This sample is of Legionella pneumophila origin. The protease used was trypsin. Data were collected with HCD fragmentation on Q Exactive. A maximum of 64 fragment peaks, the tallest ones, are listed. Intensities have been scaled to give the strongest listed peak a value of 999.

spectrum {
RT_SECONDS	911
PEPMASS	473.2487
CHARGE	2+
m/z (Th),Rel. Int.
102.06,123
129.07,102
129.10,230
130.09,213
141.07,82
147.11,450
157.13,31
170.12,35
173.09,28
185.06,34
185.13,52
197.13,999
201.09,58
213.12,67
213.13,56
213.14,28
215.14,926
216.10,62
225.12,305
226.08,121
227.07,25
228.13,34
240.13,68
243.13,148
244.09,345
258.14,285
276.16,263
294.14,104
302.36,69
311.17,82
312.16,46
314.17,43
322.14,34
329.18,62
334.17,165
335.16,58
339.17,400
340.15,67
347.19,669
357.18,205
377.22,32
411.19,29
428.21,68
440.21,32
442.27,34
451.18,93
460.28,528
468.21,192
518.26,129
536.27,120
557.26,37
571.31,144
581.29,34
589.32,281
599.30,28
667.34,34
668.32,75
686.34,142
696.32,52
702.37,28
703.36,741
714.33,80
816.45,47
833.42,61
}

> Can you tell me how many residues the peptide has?
8 amino acid residues.

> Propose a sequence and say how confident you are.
{"ELNELAEK": "99%"}

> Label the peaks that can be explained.
- 215.14: a2
- 703.36: y6
- 347.19: y3
- 460.28: y4
- 147.11: y1
- 339.17: b3-18
- 244.09: internal-NE
- 225.12: b2-18
- 258.14: y2-18
- 589.32: y5
- 276.16: y2
- 129.10: y1-18
- 130.09: y1-17
- 357.18: b3
- 468.21: b4-18
- 243.13: b2
- 571.31: y5-18
- 686.34: y6-17
- 102.06: a1
- 226.08: internal-NE-18
- 428.21: internal-NELA
- 340.15: b3-17
- 216.10: internal-NE-28
- 329.18: a3
- 201.09: internal-AE
- 185.13: internal-LA
- 816.45: y7
- 314.17: internal-ELA
- 581.29: b5-18
- 228.13: internal-LN
- 442.27: y4-18
- 157.13: internal-LA-28
- 173.09: internal-AE-28
- 599.30: b5

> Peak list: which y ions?
y1, y2, y3, y4, y5, y6 and y7.

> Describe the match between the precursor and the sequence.
Calculated m/z: 473.2480; error: +1.4 ppm.